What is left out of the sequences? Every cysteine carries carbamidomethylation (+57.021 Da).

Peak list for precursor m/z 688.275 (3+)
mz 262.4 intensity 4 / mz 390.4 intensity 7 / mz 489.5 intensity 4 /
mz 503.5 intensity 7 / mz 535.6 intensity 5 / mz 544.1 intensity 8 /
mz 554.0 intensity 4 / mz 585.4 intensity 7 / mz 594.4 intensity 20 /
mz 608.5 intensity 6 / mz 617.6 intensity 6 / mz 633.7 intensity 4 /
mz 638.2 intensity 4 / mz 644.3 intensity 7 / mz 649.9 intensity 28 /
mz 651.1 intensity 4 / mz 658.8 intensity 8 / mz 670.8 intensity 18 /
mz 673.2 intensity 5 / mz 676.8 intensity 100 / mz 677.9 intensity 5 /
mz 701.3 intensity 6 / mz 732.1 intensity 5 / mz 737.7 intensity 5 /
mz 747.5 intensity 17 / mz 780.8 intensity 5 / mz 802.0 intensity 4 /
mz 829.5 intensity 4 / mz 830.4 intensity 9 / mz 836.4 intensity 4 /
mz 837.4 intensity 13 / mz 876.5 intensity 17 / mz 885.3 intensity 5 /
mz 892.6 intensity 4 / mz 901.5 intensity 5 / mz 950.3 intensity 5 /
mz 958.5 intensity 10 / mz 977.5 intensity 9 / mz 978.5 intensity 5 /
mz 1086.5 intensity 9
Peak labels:
ion	m/z
y2 +DK	262.4
y3 +Q	390.4
y4 +L	503.5
y6 +DE	747.5
y7 +E	876.5
y8 +T	977.5
y8^2+	489.5
y10^2+ +QQ	617.6
b5	701.3
b6 +Q(+0.98)	830.4
b8 +QQ	1086.5
b8^2+	544.1
b9^2+ +T	594.4
b10^2+ +E	658.8
b12^2+ +DE	780.8
b13^2+ +L	837.4
b14^2+ +Q	901.5
y13-18^2+	802.0
b9-18^2+	585.4
b10-18^2+	649.9
b12-98^2+	732.1
b14-18^2+	892.6
b7 or y15^2+	958.5
y8 iso1	978.5
Candidates, best first: {"FQS(+79.97)EEQ(+0.98)QQTEDELQDK": "toss-up", "FQS(+79.97)EEQQ(+0.98)QTEDELQDK": "long shot", "FQS(+79.97)EEQQQ(+0.98)TEDELQDK": "long shot", "FQ(+0.98)S(+79.97)EEQQQTEDELQDK": "long shot"}

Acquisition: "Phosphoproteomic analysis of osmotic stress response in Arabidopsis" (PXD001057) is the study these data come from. Source organism: Arabidopsis thaliana. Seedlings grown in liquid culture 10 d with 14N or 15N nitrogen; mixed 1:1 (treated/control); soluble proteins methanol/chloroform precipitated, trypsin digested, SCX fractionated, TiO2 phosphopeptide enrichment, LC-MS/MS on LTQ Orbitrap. Recorded for this sample: strain: Columbia-0; genotype: wild type; time: 10 d growth, 5 min treatment; medium: modified Murashige and Skoog liquid medium with 1% sucrose; extract: soluble fraction, phosphopeptides enriched by TiO2; fraction: SCX fraction 4. Measured on LTQ Orbitrap. The fragment scans are low resolution (about ±0.5 m/z).